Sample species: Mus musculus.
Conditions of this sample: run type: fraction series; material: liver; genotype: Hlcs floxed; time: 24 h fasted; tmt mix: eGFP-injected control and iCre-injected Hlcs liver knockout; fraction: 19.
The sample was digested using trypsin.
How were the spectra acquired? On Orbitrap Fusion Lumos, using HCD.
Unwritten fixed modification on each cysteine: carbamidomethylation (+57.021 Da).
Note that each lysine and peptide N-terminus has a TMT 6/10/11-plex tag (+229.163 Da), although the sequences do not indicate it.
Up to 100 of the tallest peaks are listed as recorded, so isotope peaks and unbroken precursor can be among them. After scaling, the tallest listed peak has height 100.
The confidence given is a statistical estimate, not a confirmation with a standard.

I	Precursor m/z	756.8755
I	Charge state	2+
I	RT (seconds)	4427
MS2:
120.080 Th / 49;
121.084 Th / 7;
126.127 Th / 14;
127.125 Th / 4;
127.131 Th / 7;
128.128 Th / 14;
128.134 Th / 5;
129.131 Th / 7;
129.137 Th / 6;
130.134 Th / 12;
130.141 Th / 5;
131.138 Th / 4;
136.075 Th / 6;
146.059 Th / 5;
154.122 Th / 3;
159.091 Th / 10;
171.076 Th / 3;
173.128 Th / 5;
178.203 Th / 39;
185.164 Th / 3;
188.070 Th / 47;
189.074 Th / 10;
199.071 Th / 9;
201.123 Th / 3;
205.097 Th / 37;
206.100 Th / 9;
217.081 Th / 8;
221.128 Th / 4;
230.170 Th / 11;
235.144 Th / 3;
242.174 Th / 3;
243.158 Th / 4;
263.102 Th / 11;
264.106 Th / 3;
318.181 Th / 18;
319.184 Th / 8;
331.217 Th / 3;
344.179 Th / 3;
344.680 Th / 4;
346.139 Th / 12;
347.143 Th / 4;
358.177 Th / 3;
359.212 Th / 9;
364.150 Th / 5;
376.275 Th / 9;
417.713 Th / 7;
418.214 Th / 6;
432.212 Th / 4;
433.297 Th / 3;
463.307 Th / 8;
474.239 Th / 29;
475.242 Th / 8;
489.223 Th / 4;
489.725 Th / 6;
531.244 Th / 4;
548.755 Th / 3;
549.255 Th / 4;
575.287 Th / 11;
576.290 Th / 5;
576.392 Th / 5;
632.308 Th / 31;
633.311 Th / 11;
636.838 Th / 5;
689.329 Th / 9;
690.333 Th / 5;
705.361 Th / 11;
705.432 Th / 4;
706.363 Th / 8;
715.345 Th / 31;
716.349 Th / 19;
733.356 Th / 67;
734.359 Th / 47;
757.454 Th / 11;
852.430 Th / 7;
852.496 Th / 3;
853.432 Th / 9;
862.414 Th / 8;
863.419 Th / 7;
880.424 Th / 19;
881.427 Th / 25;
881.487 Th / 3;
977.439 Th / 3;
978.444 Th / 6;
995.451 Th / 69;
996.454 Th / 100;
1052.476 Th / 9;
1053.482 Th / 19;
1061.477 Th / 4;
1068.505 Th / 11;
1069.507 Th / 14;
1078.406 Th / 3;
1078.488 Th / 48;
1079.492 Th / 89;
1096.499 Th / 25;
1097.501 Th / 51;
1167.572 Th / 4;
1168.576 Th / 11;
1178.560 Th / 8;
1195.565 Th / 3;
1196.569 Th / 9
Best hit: EDTGTFDTVLW
Certainty: confident
Modified residues: only the fixed ones
Molecular formula: C66[13C]4H102N13[15N]O23
Precursor error: +1.2 ppm
Intensity explained: 58%
Bonds covered: 10 of 10
Source protein: Thioredoxin reductase 2, mitochondrial (Txnrd2, Q9JLT4)
Protein positions: 304-314
Taxon: Mus musculus
Measured neutral mass: 1511.736 Da
Order taken from the database: none
Assigned peaks: imm F 120.080, imm F M+1 121.084, tag reporter 126.127, tag reporter 127.125, tag reporter 127.131, tag reporter 128.128, tag reporter 128.134, tag reporter 129.131, tag reporter 129.137, tag reporter 130.134, tag reporter 130.141, tag reporter 131.138, imm W 159.091, TV-CO internal 173.128, DT-H2O internal 199.071, TV internal 201.123, y1 205.097, y1 M+1 206.100, DT internal 217.081, whole tag 230.170, FD internal 263.102, FD internal M+1 264.106, y2 318.181, y2 M+1 319.184, a1 331.217, TFD-H2O internal 346.139, TFD-H2O internal M+1 347.143, b1 359.212, TFD internal 364.150, b2 474.239, b2 M+1 475.242, b3 575.287, b3 M+1 576.290, b4 632.308, b4 M+1 633.311, a5 705.361, a5 M+1 706.363, b5-H2O 715.345, b5-H2O M+1 716.349, b5 733.356, b5 M+1 734.359, a6 852.430, b6-H2O 862.414, b6-H2O M+1 863.419, b6 880.424, b7-H2O 977.439, b7 995.451, a8 1068.505, a8 M+1 1069.507, b8-H2O 1078.488, b8 1096.499, a9 1167.572, b9 1195.565